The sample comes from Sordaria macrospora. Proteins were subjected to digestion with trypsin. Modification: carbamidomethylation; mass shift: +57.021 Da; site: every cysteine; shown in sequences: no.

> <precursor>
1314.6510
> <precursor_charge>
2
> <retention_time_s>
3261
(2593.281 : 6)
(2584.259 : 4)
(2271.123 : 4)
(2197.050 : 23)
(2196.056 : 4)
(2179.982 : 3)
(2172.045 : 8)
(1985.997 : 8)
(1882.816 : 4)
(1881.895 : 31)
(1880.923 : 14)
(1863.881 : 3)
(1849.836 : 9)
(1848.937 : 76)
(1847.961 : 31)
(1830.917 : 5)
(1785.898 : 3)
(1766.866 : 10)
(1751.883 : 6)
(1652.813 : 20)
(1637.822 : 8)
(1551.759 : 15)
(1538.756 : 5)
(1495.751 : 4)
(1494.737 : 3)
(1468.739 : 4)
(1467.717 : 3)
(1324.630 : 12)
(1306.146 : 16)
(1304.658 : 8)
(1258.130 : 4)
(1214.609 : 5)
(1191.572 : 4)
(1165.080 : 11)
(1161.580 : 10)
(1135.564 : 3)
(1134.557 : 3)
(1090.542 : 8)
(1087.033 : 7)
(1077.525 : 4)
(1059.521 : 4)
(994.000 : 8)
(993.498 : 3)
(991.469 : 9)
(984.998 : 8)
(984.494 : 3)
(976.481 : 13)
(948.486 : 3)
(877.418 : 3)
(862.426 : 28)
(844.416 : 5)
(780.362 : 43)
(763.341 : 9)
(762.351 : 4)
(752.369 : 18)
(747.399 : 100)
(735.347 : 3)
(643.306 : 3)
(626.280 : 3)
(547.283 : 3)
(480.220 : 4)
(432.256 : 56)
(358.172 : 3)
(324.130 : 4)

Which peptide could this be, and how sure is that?
NSVGVGEHPVTGGIYAVEN[+0.9840]SIDGVTR
Match confidence: 0.99

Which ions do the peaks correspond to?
[(324.130, "GEH internal"), (358.172, "b4+"), (432.256, "y4+"), (547.283, "y5+"), (626.280, "b7-NH3+"), (643.306, "b7+"), (747.399, "y7+"), (752.369, "a8+"), (762.351, "b8-H2O+"), (763.341, "b8-NH3+"), (780.362, "b8+"), (844.416, "y8-H2O+"), (862.426, "y8+"), (877.418, "b9+"), (948.486, "a10+"), (976.481, "b10+"), (984.494, "y19-H2O++"), (984.998, "y19-NH3++"), (991.469, "y9+"), (993.498, "y19++"), (1059.521, "b11-H2O+"), (1077.525, "b11+"), (1090.542, "y10+"), (1134.557, "b12+"), (1135.564, "b12+ 13C"), (1161.580, "y11+"), (1191.572, "b13+"), (1304.658, "b14+"), (1306.146, "parent-NH3++"), (1324.630, "y12+"), (1467.717, "b15+"), (1494.737, "y14+"), (1495.751, "y14+ 13C"), (1538.756, "b16+"), (1551.759, "y15+"), (1637.822, "b17+"), (1652.813, "y16+"), (1751.883, "y17+"), (1766.866, "b18+"), (1830.917, "y18-H2O+"), (1848.937, "y18+"), (1863.881, "b19-H2O+"), (1881.895, "b19+"), (1985.997, "y19+"), (2172.045, "y21+"), (2179.982, "b22-NH3+"), (2197.050, "b22+"), (2271.123, "y22+")]

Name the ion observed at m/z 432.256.
The m/z 432.256 peak is y4+, meaning the last 4 residues (GVTR), charge 1+.

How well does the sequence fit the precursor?
Against the calculated m/z of 1314.6486, the error is +1.8 ppm.

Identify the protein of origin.
Pyrroloquinoline quinone-dependent pyranose dehydrogenase beta-propeller domain-containing protein (SMACR_09305, A0A8S8ZWW0), residues 217 to 242.